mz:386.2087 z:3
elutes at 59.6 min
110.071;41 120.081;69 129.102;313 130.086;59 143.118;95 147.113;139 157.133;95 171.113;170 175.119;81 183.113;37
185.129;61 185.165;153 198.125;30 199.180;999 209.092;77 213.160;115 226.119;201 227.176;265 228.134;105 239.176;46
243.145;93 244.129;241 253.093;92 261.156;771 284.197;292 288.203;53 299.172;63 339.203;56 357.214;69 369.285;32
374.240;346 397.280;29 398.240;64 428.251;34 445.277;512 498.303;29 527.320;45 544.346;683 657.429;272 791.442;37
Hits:
1. LDHQFEVIR: 0.90
PTMs: none; Elemental formula: C52H81N15O15; Precursor error: +0.5 ppm; Cleavages seen: 3 of 8; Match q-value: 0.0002; Protein's organism: Mycobacterium tuberculosis; Observed mass: 1155.604 Da; Order not fixed by the main ion series: L1-H3, Q4-V7
Explained peaks: {"y(1)": 175.119, "y(2)": 288.203, "y(6)": 791.442, "y(4)-H2O": 498.303, "imm(H)": 110.071, "imm(F)": 120.081}

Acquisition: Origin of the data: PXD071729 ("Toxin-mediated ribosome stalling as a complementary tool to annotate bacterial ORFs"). The biological source of the sample is Mycobacterium tuberculosis H37Rv. Protease used: trypsin. For these measurements the instrument was Orbitrap Eclipse.